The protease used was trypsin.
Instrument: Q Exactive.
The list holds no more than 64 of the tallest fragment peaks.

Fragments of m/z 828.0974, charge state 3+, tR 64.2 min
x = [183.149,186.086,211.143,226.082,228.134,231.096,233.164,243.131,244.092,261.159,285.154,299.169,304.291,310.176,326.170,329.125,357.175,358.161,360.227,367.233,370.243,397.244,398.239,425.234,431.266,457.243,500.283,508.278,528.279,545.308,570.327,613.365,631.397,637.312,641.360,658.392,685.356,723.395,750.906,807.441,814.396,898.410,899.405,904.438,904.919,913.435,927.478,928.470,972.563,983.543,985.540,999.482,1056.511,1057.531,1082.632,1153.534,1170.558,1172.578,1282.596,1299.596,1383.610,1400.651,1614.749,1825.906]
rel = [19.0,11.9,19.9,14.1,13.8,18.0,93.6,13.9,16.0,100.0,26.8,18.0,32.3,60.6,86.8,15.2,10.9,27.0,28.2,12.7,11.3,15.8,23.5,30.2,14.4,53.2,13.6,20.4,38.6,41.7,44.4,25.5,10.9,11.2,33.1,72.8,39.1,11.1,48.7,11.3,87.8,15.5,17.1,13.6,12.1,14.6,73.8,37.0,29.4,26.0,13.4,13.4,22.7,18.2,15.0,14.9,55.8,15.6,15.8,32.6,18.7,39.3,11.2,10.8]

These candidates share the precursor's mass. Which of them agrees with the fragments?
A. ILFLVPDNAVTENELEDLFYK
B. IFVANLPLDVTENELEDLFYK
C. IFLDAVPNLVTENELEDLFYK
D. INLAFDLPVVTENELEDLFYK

Option B, IFVANLPLDVTENELEDLFYK. Matched b and y fragment ions: 12 for A, 18 for B, 13 for C and 13 for D.

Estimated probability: 99%
Peaks accounted for: {"183.149": "int(LP-CO)", "186.086": "int(AN)", "211.143": "int(LP)", "226.082": "int(EN-H2O)", "228.134": "int(NL)", "231.096": "int(TE)", "233.164": "a2", "243.131": "int(EL)", "244.092": "int(EN)", "261.159": "b2", "285.154": "int(VAN)", "299.169": "int(ANL)", "310.176": "y2", "326.170": "int(PLD)", "357.175": "int(NEL)", "358.161": "int(LED)", "360.227": "b3", "398.239": "int(VANL)", "431.266": "b4", "457.243": "y3", "528.279": "b5-NH3", "545.308": "b5", "570.327": "y4", "641.360": "b6-NH3", "658.392": "b6", "685.356": "y5", "814.396": "y6", "904.438": "y15-NH3++", "927.478": "y7", "983.543": "b9", "1056.511": "y8", "1082.632": "b10", "1153.534": "y9-NH3", "1170.558": "y9", "1282.596": "y10-NH3", "1299.596": "y10", "1383.610": "y11-NH3", "1400.651": "y11", "1614.749": "y13"}